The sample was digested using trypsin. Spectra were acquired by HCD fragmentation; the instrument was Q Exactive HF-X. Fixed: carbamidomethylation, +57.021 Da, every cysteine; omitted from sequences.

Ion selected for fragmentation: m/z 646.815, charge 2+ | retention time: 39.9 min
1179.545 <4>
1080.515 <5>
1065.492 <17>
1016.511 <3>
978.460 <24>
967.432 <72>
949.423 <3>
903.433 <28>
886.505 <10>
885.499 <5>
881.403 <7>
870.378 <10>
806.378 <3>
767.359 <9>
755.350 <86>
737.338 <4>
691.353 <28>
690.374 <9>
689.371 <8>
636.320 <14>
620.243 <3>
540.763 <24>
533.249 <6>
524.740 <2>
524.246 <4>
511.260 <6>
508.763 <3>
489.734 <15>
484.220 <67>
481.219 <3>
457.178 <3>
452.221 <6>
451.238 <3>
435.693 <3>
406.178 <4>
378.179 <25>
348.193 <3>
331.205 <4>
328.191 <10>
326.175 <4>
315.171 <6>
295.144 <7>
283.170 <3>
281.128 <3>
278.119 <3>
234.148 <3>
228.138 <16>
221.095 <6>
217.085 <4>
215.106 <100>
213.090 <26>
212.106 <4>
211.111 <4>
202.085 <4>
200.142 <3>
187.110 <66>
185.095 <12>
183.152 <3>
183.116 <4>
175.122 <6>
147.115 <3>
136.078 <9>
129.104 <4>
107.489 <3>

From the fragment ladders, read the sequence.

A precursor at m/z 646.815 with charge 2+ means a neutral mass of 1291.615 Da.

For the y series, read from the C-terminus and start from water plus a proton (19.018):
y1 175.122: +156.104 = R
y3 451.238: +276.116 = a gap that could be E + F
y5 636.320: +185.082 = a gap that could be A + N, or G + Q
y6 767.359: +131.039 = M
y7 881.403: +114.044 = N
y8 978.460: +97.057 = P
y9 1065.492: +87.032 = S
y10 1179.545: +114.053 = N
Last y ion to whole peptide (MH+): 113.08 = L/I

For the b series, read from the N-terminus and start from a proton (1.007):
b2 228.138: +227.131 = a gap that could be A + R, or L/I + N, or Q + V
b3 315.171: +87.033 = S

So far the sequence reads LNSPNM<185.082><276.116>R, with masses in place of the unread parts. Read L as L or I.

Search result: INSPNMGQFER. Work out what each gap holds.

- GQ: calculated 185.080, observed 185.082
- FE: calculated 276.111, observed 276.116
Peptide mass: 1291.598 Da (calculated).

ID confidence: secure, 99%
Assignments: 175.12 y1+ | 451.24 y3+ | 636.32 y5+ | 767.36 y6+ | 881.40 y7+ | 978.46 y8+ | 489.73 y8++ | 1065.49 y9+ | 533.25 y9++ | 1179.55 y10+ | 228.14 b2+ | 315.17 b3+ | 481.22 y8-NH3++ | 524.25 y9-H2O++ | 524.74 y9-NH3++ | 211.11 b2-NH3+ | 200.14 a2+